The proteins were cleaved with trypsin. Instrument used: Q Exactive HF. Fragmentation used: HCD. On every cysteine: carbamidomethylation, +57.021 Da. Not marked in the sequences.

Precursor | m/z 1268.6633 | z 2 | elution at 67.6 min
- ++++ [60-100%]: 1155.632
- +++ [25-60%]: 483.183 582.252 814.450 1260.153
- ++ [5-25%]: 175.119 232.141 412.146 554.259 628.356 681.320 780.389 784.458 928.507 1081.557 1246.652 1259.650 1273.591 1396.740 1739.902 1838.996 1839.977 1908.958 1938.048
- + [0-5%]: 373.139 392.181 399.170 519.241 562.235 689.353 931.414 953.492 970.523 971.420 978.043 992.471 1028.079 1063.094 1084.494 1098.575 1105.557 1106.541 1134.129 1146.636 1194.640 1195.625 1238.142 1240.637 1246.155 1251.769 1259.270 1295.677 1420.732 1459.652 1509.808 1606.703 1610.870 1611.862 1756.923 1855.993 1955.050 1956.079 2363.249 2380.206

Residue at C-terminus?
Arginine, symbol R.

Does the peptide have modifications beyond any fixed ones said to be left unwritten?
Yes, it carries cyclisation to pyroglutamate on the N-terminus.

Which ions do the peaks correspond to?
175.119 is y1+ +R, 232.141 is y2+ +G, 628.356 is y5+ +PWL, 784.458 is y6+ +R, 970.523 is y8+ +GE, 1098.575 is y9+ +Q, 814.450 is y14++, 1756.923 is y15+ +E, 1855.993 is y16+ +V, 928.507 is y16++, 978.043 is y17++ +V, 1063.094 is y19++ +AV, 1155.632 is y21++ +GQ, 412.146 is b4+, 483.183 is b5+ +A, 582.252 is b6+ +V, 681.320 is b7+ +V, 780.389 is b8+ +V, 1908.958 is b18+, 953.492 is y8-NH3+, 1081.557 is y9-NH3+, 1194.640 is y10-NH3+, 1295.677 is y11-NH3+, 1396.740 is y12-NH3+, 1509.808 is y13-NH3+, 1610.870 is y14-NH3+, 1739.902 is y15-NH3+, 1938.048 is y17-NH3+, 1146.636 is y21-H2O++, 992.471 is b10-H2O+, 1105.557 is b11-H2O+, 1106.541 is b11-NH3+, 1420.732 is b14-H2O+, 554.259 is a6+, 1259.650 is precursor-H2O++, 1260.153 is precursor-NH3++, 1611.862 is y14-NH3+ iso1

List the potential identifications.
(pyro)-QDGQAVVVETLTTIQGERPWLGR (99%)

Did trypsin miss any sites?
The peptide contains none.

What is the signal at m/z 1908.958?
The m/z 1908.958 peak is b18+, meaning the first 18 residues (QDGQAVVVETLTTIQGER), charge 1+.